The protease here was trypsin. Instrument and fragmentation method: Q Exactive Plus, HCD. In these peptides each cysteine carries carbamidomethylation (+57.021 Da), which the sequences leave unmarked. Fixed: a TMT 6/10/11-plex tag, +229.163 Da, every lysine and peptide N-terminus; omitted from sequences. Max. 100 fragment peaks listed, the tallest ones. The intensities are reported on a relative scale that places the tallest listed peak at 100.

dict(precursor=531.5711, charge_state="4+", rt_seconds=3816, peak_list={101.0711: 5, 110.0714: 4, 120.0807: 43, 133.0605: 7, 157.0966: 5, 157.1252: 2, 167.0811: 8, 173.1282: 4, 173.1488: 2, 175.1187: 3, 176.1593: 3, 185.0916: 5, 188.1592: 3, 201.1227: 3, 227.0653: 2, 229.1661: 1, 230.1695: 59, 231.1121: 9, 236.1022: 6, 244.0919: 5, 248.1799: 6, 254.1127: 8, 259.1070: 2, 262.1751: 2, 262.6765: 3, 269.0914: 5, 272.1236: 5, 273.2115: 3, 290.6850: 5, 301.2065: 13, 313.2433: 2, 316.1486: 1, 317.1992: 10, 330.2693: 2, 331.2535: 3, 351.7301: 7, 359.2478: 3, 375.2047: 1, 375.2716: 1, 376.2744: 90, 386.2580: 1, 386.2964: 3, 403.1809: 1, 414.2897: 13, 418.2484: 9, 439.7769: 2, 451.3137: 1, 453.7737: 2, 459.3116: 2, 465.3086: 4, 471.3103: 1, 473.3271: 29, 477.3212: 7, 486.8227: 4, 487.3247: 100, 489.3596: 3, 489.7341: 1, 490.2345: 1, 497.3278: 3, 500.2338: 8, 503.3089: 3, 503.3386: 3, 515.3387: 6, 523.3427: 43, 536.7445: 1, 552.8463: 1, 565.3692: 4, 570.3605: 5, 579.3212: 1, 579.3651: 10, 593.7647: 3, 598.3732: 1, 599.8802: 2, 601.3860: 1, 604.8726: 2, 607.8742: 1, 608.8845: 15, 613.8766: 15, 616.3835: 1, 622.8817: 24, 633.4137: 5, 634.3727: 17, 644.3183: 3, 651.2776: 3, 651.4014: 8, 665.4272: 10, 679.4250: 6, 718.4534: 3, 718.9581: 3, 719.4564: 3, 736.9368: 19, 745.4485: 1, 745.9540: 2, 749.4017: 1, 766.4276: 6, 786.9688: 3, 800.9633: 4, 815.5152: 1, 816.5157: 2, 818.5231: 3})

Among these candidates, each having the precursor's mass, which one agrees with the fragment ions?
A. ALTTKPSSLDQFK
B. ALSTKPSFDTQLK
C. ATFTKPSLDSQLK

ALTTKPSSLDQFK, candidate A. How many b and y ions does each candidate match? 15 for A, 5 for B and 4 for C.

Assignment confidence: high, 99%
Peak identities: 487.3247 b5++, 376.2744 y1, 230.1695 tag ion, 523.3427 y2, 120.0807 imm F, 622.8817 b8++, 736.9368 b10++, 634.3727 y3-NH3, 613.8766 b8-H2O++, 301.2065 b1, 414.2897 b2, 579.3651 b7++, 500.2338 int. PSSLD, 254.1127 int. PSS-H2O, 651.4014 y3, 167.0811 int. PS-H2O, 766.4276 y4, 679.4250 b9++, 515.3387 b3, 185.0916 int. PS, 244.0919 int. DQ, 570.3605 b7-H2O++, 272.1236 int. PSS, 101.0711 imm Q, 157.0966 int. PS-CO, 173.1282 int. SL-CO, 800.9633 b11++, 201.1227 int. SL, 273.2115 a1, 497.3278 b3-H2O, 359.2478 y1-NH3, 386.2964 a2, 262.1751 y2++, 459.3116 int. TK, 616.3835 b4, 749.4017 y4-NH3, 598.3732 b4-H2O, 316.1486 int. SLD, 403.1809 int. SSLD, 375.2047 y4-NH3++